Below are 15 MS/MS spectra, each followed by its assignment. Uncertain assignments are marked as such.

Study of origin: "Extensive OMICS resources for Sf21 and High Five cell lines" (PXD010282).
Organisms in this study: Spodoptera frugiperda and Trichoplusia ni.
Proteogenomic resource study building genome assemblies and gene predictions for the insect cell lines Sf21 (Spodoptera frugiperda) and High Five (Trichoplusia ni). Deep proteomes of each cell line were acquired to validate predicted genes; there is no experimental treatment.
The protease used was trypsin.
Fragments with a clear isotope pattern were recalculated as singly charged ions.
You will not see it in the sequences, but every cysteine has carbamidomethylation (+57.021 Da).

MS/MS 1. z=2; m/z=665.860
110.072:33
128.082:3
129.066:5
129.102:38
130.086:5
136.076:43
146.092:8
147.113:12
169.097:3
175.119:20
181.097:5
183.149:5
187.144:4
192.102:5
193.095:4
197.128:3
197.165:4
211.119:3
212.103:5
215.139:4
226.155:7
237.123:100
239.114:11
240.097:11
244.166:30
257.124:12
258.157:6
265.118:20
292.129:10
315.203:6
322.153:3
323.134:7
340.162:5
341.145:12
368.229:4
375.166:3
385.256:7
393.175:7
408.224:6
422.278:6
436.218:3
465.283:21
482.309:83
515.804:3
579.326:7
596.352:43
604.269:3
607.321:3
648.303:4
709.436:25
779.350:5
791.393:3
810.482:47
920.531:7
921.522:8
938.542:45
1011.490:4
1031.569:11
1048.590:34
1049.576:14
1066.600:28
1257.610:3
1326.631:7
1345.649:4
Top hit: TYQQTINPPIR, 99%
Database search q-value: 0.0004
Fragment annotation:
y(1)	175.119
y(3)	385.256
y(4)	482.309
y(5)	596.352
y(6)	709.436
y(7)	810.482
y(8)	938.542
y(9)	1066.600
b(2)	265.118
b(3)	393.175
y(3)-NH3	368.229
y(4)-NH3	465.283
y(5)-NH3	579.326
y(8)-H2O	920.531
y(8)-NH3	921.522
y(9)-H2O	1048.590
y(9)-NH3	1049.576
b(3)-H2O	375.166
b(5)-H2O	604.269
a(2)	237.123
internal TI-CO	187.144
internal TI-H2O	197.128
internal NP	212.103
internal TI	215.139
internal QQ	257.124
internal YQ	292.129
immonium Y	136.076

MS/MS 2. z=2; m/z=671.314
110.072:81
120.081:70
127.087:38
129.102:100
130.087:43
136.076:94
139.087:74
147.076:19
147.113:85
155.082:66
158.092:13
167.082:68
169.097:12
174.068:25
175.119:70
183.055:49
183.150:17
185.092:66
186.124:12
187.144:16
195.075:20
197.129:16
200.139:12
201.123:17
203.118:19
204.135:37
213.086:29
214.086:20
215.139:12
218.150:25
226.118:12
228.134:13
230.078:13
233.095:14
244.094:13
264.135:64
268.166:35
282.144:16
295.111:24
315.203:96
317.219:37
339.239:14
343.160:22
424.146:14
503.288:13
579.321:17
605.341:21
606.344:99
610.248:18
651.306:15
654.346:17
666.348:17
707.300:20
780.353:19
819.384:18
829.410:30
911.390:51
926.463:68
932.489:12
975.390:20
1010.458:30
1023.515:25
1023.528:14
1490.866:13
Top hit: GPLVM(ox)EMETYR, 45% / GPLVMEM(ox)ETYR, 40%
Same sequence; the site is what is uncertain.
Fragment annotation (top candidate):
y(1)	175.119
y(7)	975.390
b(2)	155.082
b(3)	268.166
y(1)-NH3	158.092
y(7)-CH4SO	911.390
y(8)-CH4SO	1010.458
a(2)	127.087
immonium Y	136.076

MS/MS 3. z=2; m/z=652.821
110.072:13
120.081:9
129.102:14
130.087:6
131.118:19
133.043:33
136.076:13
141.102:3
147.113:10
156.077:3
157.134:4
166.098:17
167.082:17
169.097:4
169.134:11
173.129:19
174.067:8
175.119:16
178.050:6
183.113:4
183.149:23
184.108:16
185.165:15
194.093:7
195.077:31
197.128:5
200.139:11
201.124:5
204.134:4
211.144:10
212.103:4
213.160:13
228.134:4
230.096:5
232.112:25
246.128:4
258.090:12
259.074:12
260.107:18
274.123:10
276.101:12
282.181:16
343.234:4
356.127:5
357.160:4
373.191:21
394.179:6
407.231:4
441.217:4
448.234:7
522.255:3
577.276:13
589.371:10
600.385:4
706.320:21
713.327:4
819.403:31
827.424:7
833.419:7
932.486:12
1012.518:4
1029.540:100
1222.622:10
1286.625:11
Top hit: QM(ox)PLLEECLR, 99%
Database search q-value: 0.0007
Fragment annotation:
y(1)	175.119
y(3)	448.234
y(4)	577.276
y(5)	706.320
y(6)	819.403
y(7)	932.486
y(8)	1029.540
b(2)	276.101
y(8)-NH3	1012.518
b(2)-CH4SO	212.103
b(2)-H2O	258.090
b(2)-NH3	259.074
b(3)-NH3	356.127
immonium C(cam)	133.043

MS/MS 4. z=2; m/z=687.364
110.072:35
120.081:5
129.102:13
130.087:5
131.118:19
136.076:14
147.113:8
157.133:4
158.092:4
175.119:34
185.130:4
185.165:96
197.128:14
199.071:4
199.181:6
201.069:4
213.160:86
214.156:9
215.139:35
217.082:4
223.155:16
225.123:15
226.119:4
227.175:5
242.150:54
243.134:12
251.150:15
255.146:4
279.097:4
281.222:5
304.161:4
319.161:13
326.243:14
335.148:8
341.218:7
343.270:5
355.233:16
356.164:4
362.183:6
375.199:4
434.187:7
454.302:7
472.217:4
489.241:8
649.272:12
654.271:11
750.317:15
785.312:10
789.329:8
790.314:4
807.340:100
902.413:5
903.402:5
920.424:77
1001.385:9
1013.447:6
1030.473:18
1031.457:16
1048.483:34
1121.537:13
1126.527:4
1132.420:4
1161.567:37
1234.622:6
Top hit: VILQLGTCNAER, 99%
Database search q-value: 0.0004
Fragment annotation:
y(1)	175.119
y(2)	304.161
y(3)	375.199
y(4)	489.241
y(5)	649.272
y(6)	750.317
y(7)	807.340
y(8)	920.424
y(9)	1048.483
y(10)	1161.567
b(2)	213.160
b(3)	326.243
b(4)	454.302
y(1)-NH3	158.092
y(4)-NH3	472.217
y(7)-H2O	789.329
y(7)-NH3	790.314
y(8)-H2O	902.413
y(8)-NH3	903.402
y(9)-H2O	1030.473
y(9)-NH3	1031.457
a(2)	185.165
internal IL-CO	199.181
internal LQ-CO	214.156
internal IL	227.175
internal LQ	242.150
internal ILQ	355.233

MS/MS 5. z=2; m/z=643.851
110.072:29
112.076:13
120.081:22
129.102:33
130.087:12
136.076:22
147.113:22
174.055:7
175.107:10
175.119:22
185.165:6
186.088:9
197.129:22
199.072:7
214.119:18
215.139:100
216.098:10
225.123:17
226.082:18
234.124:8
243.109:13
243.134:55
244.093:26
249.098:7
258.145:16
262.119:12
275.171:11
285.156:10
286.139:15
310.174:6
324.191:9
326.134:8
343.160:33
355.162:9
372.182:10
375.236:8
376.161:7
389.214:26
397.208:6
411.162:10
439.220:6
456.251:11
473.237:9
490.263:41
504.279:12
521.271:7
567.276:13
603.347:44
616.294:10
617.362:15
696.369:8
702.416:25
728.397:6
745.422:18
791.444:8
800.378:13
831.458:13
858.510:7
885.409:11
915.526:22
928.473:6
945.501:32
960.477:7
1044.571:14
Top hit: ELVNEVLTNQK, 99%
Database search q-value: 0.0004
Fragment annotation:
y(1)	147.113
y(2)	275.171
y(3)	389.214
y(4)	490.263
y(5)	603.347
y(6)	702.416
y(7)	831.458
y(8)	945.501
y(9)	1044.571
b(2)	243.134
b(4)	456.251
y(1)-H2O	129.102
y(1)-NH3	130.087
y(2)-NH3	258.145
y(4)-NH3	473.237
y(8)-NH3	928.473
b(2)-H2O	225.123
b(3)-H2O	324.191
b(4)-NH3	439.220
b(5)-H2O	567.276
a(2)	215.139
internal VN	214.119
internal TN	216.098
internal NE-H2O	226.082
internal NQ	243.109
internal NE	244.093
internal VNE	343.160

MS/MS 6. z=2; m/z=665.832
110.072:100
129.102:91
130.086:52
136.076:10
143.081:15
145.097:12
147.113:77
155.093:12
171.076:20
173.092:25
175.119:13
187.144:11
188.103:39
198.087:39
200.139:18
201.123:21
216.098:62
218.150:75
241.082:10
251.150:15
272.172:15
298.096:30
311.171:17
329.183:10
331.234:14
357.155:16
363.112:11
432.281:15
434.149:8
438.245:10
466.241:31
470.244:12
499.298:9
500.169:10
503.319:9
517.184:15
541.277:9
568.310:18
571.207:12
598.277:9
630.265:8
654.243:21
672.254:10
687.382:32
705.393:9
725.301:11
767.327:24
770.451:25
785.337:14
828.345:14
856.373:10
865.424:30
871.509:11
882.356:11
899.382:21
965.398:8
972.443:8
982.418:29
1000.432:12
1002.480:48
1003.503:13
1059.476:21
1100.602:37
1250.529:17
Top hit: EENSTGTIVQPR, 90%
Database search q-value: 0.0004
Fragment annotation:
y(1)	175.119
y(2)	272.172
y(4)	499.298
y(7)	770.451
b(2)-H2O	241.082

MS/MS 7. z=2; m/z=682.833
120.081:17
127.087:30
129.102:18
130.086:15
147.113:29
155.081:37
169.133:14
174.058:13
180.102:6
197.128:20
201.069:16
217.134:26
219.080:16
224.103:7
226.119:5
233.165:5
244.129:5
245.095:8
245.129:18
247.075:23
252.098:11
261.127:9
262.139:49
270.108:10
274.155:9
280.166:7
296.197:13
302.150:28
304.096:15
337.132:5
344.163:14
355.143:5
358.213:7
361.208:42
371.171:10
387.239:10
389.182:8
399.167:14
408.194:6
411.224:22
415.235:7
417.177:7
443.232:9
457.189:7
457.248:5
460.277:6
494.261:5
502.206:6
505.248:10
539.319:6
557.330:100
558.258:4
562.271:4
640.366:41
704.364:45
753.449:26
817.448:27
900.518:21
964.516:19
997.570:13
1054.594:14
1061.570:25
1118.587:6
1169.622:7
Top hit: MDGPFIM(ox)PVVDK, 99%
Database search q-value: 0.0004
Fragment annotation:
y(1)	147.113
y(2)	262.139
y(3)	361.208
y(4)	460.277
y(5)	557.330
y(6)	704.364
y(7)	817.448
y(8)	964.516
y(9)	1061.570
y(10)	1118.587
b(2)	247.075
b(3)	304.096
y(1)-H2O	129.102
y(1)-NH3	130.086
y(2)-H2O	244.129
y(5)-H2O	539.319
y(6)-CH4SO	640.366
y(7)-CH4SO	753.449
y(8)-CH4SO	900.518
y(9)-CH4SO	997.570
y(10)-CH4SO	1054.594
y(11)-CH4SO	1169.622
a(2)	219.080
internal GP-CO	127.087
internal GP	155.081
internal PV-CO	169.133
internal PV	197.128
internal PF-CO	217.134
internal M(ox)P	245.095
internal PF	245.129
internal IM(ox)	261.127
internal DGP	270.108
internal PVV	296.197
internal GPF	302.150
internal M(ox)PV	344.163
internal PFI	358.213
internal FIM(ox)	408.194
internal PVVD	411.224
internal GPFI	415.235
internal DGPF	417.177
internal M(ox)PVV	443.232
internal IM(ox)PV	457.248
internal PFIM(ox)	505.248
immonium F	120.081

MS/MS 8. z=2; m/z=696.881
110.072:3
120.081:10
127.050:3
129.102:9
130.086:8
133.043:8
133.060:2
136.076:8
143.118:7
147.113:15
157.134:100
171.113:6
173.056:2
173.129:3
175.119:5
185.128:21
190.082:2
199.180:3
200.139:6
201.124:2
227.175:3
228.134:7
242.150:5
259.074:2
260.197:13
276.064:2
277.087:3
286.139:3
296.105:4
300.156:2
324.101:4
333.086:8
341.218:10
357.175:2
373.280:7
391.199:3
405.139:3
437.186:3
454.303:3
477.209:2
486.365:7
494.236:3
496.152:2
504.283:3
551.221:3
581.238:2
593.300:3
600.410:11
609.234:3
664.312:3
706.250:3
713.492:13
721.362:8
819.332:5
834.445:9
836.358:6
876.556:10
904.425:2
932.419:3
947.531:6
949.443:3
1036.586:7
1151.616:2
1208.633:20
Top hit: AIGDCYLNLLLK, 99%
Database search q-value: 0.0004
Fragment annotation:
y(1)	147.113
y(2)	260.197
y(3)	373.280
y(4)	486.365
y(5)	600.410
y(6)	713.492
y(7)	876.556
y(8)	1036.586
y(9)	1151.616
y(10)	1208.633
b(2)	185.128
b(3)	242.150
b(4)	357.175
y(1)-H2O	129.102
y(1)-NH3	130.086
a(2)	157.134
internal IG-CO	143.118
internal IG	171.113
internal GD	173.056
internal LL-CO	199.180
internal LN-CO	200.139
internal LL	227.175
internal LN	228.134
internal DC	276.064
internal IGD	286.139
internal CY-CO	296.105
internal CY	324.101
internal GDC	333.086
internal LNL	341.218
internal YLN	391.199
internal CYL	437.186
internal LNLL	454.303
internal GDCY	496.152
internal YLNL	504.283
immonium C(cam)	133.043
immonium Y	136.076

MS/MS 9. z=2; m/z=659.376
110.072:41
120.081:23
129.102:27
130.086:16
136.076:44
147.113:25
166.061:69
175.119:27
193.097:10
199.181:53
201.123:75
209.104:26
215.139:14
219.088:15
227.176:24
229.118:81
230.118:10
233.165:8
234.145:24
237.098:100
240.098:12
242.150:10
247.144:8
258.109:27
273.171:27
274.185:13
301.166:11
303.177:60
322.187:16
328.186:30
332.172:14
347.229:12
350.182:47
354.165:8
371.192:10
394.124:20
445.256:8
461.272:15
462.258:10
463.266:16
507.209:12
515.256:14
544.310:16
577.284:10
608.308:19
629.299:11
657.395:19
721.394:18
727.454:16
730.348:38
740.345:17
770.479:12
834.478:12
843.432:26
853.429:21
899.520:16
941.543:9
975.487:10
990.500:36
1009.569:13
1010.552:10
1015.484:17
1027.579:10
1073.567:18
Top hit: LLQELIM(ox)SGGLK, 90%
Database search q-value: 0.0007
Fragment annotation:
y(1)	147.113
y(5)	461.272
y(6)	608.308
y(7)	721.394
y(8)	834.478
b(2)	227.176
y(1)-H2O	129.102
y(1)-NH3	130.086
y(6)-CH4SO	544.310
y(7)-CH4SO	657.395
y(8)-CH4SO	770.479
y(9)-CH4SO	899.520
y(10)-CH4SO	1027.579
y(10)-H2O	1073.567
a(2)	199.181

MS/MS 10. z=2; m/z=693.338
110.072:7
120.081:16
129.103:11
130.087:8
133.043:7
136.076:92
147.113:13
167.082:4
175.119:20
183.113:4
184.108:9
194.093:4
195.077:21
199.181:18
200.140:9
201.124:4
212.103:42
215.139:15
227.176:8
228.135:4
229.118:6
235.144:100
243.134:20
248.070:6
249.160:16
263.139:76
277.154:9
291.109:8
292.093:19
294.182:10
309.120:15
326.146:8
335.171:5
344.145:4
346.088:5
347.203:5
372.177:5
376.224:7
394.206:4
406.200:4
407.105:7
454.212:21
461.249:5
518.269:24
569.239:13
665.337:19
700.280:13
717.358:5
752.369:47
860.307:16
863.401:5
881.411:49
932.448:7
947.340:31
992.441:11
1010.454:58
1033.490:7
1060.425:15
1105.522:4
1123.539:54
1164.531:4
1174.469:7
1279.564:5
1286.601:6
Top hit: VYLEESFGNATR, 99%
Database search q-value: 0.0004
Fragment annotation:
y(1)	175.119
y(3)	347.203
y(4)	461.249
y(5)	518.269
y(6)	665.337
y(7)	752.369
y(8)	881.411
y(9)	1010.454
y(10)	1123.539
y(11)	1286.601
b(2)	263.139
b(3)	376.224
y(8)-H2O	863.401
y(9)-H2O	992.441
y(10)-H2O	1105.522
a(2)	235.144
internal LE-CO	215.139
internal LE	243.134
internal YL-CO	249.160
internal YL	277.154
internal LEE	372.177
internal YLE	406.200
immonium F	120.081
immonium Y	136.076

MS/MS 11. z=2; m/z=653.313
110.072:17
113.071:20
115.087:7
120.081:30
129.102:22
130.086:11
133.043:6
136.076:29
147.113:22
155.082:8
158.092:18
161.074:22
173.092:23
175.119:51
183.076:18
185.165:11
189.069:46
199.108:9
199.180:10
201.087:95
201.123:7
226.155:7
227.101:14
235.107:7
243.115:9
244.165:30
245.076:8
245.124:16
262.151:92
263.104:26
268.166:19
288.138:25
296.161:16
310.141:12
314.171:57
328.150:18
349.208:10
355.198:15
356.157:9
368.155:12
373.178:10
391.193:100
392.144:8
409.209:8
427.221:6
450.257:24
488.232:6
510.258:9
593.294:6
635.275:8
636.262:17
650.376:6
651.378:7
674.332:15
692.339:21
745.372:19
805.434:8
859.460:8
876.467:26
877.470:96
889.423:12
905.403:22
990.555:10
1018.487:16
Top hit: GMVLCASVDEPK, 99%
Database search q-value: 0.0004
Fragment annotation:
y(1)	147.113
y(2)	244.165
y(4)	488.232
y(6)	674.332
y(7)	745.372
y(8)	905.403
y(9)	1018.487
b(2)	189.069
b(3)	288.138
y(1)-H2O	129.102
y(1)-NH3	130.086
y(2)-H2O	226.155
y(3)-H2O	355.198
a(2)	161.074
immonium C(cam)	133.043

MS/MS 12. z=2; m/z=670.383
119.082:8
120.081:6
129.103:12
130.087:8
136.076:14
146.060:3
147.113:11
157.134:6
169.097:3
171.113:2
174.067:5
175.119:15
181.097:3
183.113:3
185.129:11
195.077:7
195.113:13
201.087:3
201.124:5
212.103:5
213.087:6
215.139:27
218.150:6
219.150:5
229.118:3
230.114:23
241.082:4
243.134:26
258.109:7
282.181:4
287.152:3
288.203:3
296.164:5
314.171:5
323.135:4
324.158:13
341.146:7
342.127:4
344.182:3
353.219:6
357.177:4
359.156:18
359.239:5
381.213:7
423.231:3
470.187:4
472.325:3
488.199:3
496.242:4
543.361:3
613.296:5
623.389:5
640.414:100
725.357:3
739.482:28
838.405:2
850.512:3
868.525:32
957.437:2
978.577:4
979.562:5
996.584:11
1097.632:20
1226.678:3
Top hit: IETQEVPALALR, 99%
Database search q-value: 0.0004
Fragment annotation:
y(1)	175.119
y(2)	288.203
y(3)	359.239
y(4)	472.325
y(5)	543.361
y(6)	640.414
y(7)	739.482
y(8)	868.525
y(9)	996.584
y(10)	1097.632
y(11)	1226.678
b(2)	243.134
b(3)	344.182
y(6)-NH3	623.389
y(8)-H2O	850.512
y(9)-H2O	978.577
y(9)-NH3	979.562
a(2)	215.139
internal AL-CO	157.134
internal PA	169.097
internal AL	185.129
internal EV-CO	201.124
internal TQ-H2O	212.103
internal EV	229.118
internal TQ	230.114
internal QE	258.109
internal PAL	282.181
internal ETQ-H2O	341.146
internal PALA	353.219
internal QEV	357.177
internal ETQ	359.156
internal ETQE	488.199

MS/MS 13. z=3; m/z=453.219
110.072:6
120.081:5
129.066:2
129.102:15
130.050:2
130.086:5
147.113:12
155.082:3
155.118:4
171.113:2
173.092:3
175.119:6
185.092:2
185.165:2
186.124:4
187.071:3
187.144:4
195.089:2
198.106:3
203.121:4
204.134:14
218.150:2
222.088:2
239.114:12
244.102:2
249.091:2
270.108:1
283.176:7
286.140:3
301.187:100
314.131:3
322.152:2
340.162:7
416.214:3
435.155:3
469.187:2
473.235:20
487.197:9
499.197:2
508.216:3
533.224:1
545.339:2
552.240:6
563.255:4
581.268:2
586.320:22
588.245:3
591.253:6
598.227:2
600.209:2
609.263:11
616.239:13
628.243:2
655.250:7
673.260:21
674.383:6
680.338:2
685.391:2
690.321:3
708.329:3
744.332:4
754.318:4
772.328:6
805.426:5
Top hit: THTM(ox)EGVIGDPGK, 99%
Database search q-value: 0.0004
Fragment annotation:
y(1)	147.113
y(2)	204.134
y(3)	301.187
y(4)	416.214
y(5)	473.235
y(6)	586.320
y(7)	685.391
b(2)	239.114
b(3)	340.162
b(4)	487.197
b(4) 2+	244.102
b(5)	616.239
b(6)	673.260
b(7)	772.328
y(1)-H2O	129.102
y(1)-NH3	130.086
y(2)-H2O	186.124
y(3)-H2O	283.176
b(3)-H2O	322.152
b(4)-H2O	469.187
b(5)-CH4SO	552.240
b(5)-H2O	598.227
b(6)-CH4SO	609.263
b(6)-H2O	655.250
b(7)-CH4SO	708.329
b(7)-H2O	754.318
a(5)	588.245
a(7)	744.332
internal PG	155.082
internal IG	171.113
internal EG	187.071
internal TM(ox)	249.091
internal GDP	270.108
internal EGV	286.140
internal TM(ox)EG	435.155
immonium H	110.072

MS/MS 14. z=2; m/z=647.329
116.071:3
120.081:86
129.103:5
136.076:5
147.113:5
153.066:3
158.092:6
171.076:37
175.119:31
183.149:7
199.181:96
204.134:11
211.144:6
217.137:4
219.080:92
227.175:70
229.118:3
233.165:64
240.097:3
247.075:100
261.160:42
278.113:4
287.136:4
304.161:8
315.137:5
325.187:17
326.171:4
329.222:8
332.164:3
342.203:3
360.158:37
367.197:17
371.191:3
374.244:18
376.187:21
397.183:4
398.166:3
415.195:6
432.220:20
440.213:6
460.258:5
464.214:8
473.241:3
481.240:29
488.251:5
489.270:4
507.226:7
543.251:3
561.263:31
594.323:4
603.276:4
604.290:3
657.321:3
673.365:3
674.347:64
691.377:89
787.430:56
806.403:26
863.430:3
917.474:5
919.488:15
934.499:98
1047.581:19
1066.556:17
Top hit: DMIFLLEQER, 99%
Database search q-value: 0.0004
Fragment annotation:
y(1)	175.119
y(2)	304.161
y(3)	432.220
y(4)	561.263
y(5)	674.347
y(6)	787.430
y(7)	934.499
y(8)	1047.581
b(2)	247.075
b(3)	360.158
b(4)	507.226
y(1)-NH3	158.092
y(2)-NH3	287.136
y(3)-NH3	415.195
y(4)-H2O	543.251
y(5)-NH3	657.321
y(7)-NH3	917.474
a(2)	219.080
a(3)	332.164
internal LL-CO	199.181
internal LL	227.175
internal IF-CO	233.165
internal IF	261.160
internal LEQ	371.191
internal IFL	374.244
immonium F	120.081

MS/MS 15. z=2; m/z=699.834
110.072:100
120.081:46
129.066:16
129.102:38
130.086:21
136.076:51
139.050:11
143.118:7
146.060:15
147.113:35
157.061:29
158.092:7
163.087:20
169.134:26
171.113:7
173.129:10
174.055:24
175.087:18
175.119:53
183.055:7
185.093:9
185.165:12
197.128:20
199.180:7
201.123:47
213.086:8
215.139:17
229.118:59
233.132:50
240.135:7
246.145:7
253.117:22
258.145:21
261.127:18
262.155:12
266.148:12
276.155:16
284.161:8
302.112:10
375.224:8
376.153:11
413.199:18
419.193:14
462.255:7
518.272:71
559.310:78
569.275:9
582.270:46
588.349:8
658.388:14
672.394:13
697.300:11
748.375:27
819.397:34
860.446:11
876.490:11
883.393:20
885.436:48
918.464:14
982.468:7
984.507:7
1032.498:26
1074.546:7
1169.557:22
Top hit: M(ox)LDM(ox)GFIPSVEK, 99%
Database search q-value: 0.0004
Fragment annotation:
y(1)	147.113
y(2)	276.155
y(3)	375.224
y(4)	462.255
y(5)	559.310
y(6)	672.394
y(8)	876.490
b(2)	261.127
b(3)	376.153
y(1)-H2O	129.102
y(1)-NH3	130.086
y(2)-H2O	258.145
y(10)-CH4SO	1074.546
b(2)-CH4SO	197.128
a(2)	233.132
internal PSV-H2O	266.148
internal PSV	284.161
immonium F	120.081